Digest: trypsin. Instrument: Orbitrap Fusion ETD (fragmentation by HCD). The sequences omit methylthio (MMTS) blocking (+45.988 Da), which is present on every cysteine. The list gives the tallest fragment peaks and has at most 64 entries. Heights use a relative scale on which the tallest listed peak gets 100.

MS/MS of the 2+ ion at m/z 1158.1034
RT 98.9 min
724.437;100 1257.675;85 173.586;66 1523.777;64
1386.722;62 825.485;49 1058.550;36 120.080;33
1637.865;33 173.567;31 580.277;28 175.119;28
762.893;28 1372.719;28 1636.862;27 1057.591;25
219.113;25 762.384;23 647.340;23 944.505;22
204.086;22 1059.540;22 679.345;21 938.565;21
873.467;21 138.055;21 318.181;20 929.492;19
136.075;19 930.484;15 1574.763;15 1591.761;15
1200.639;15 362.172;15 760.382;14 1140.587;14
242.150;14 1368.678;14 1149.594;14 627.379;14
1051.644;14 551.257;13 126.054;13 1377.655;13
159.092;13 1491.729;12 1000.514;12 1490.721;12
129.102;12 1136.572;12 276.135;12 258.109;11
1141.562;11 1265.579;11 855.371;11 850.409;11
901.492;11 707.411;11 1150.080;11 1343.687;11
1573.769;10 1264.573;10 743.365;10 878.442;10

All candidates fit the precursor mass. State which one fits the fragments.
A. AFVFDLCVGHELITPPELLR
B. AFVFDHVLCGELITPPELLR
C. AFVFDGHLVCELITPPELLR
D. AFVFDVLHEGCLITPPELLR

D = AFVFDVLHEGCLITPPELLR. Matched b and y ions per candidate: 13 for A, 15 for B, 13 for C and 22 for D.

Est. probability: 99%
Ion assignments: 120.08 [immonium F], 175.12 [y1], 219.11 [b2], 318.18 [b3], 362.17 [internal VFD], 580.28 [b5], 627.38 [y5], 679.35 [b6], 707.41 [y6-17], 724.44 [y6], 762.38 [y13^2], 825.49 [y7], 901.49 [a8], 929.49 [b8], 938.57 [y8], 1051.64 [y9], 1058.55 [b9], 1149.59 [parent-17^2], 1200.64 [y10], 1257.68 [y11], 1264.57 [b11], 1265.58 [b11 M+1], 1368.68 [y12-18], 1377.66 [b12], 1386.72 [y12], 1490.72 [b13], 1491.73 [b13 M+1], 1523.78 [y13], 1573.77 [b14-18], 1574.76 [b14-18 M+1], 1591.76 [b14], 1636.86 [y14], 1637.87 [y14 M+1]